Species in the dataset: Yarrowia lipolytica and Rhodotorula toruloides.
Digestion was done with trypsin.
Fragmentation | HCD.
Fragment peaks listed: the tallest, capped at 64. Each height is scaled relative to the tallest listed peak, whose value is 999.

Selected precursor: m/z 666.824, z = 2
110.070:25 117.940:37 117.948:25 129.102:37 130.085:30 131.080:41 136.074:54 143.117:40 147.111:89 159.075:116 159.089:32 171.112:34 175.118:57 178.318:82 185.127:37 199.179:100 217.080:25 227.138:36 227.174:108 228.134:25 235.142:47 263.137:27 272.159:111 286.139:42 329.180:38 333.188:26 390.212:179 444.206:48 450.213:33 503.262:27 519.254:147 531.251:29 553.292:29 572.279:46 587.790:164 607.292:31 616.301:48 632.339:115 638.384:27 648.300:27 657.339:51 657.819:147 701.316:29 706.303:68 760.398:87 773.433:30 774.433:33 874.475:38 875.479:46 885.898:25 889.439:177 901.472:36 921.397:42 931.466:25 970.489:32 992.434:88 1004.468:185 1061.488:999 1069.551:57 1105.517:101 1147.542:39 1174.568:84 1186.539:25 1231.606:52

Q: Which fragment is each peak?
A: y1 +K 147.111; y2 +W 333.188; y3 +G 390.212; y4 +E 519.254; y5 +I 632.339; y6 +Q 760.398; y7 +E 889.439; y8 +D 1004.468; y9 +G 1061.488; y9++ 531.251; y10 +L 1174.568; y10++ 587.790; y11 +G 1231.606; y11++ 616.301; b2 +TG 159.075; b3 +L 272.159; b4 +G 329.180; b5 +D 444.206; b7 +EQ 701.316; b11 1186.539; y1-H2O 129.102; y1-NH3 130.085; y11-H2O++ 607.292; a2 131.080; prec-H2O++ 657.819; int(GL-CO) 143.117; int(GL) 171.112; int(GLG) 228.134; int(LGD) 286.139; Imm-W 159.089

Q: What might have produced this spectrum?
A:
#1 TGLGDEQIEGWK, probability 99%

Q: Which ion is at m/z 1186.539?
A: The ion observed at m/z 1186.539 is b11. It represents the first 11 residues (TGLGDEQIEGW), charge 1+.

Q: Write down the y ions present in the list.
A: y1, y2, y3, y4, y5, y6, y7, y8, y9, y10 and y11.